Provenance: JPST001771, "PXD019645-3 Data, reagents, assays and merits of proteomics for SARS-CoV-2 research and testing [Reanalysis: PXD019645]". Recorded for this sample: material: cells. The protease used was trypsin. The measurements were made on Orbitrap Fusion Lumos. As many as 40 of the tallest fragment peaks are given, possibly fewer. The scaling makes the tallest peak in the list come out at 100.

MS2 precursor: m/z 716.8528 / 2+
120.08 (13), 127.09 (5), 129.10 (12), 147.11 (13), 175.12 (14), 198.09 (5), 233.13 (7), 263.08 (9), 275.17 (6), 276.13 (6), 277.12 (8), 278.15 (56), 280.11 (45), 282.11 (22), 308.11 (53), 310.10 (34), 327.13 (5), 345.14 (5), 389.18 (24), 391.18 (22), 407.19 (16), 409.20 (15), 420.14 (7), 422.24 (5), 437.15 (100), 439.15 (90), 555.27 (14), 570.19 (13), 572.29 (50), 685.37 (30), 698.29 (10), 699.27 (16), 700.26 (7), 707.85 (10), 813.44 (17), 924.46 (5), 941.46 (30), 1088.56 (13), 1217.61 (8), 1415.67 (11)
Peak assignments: {"y1": 175.12, "y4": 572.29, "y5": 685.37, "y6": 813.44, "y8": 1088.56, "y9": 1217.61, "b3": 345.14, "y4-NH3": 555.27, "y7-NH3": 924.46, "b2-H2O": 198.09, "b3-H2O": 327.13, "parent-H2O++": 707.85, "F immonium": 120.08}
Peptide call: QSEFQQLPYHR
Reliability: 99%
Modifications: none | Chemical formula: C64H93N19O19 | Precursor mass error: +1.1 ppm | Intensity explained: 23% | Bond coverage: 6 of 10 | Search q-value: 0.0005 | Precursor neutral mass: 1431.691 Da | Stretches of unproven order: Q1-S2, F4-Q5, P8-H10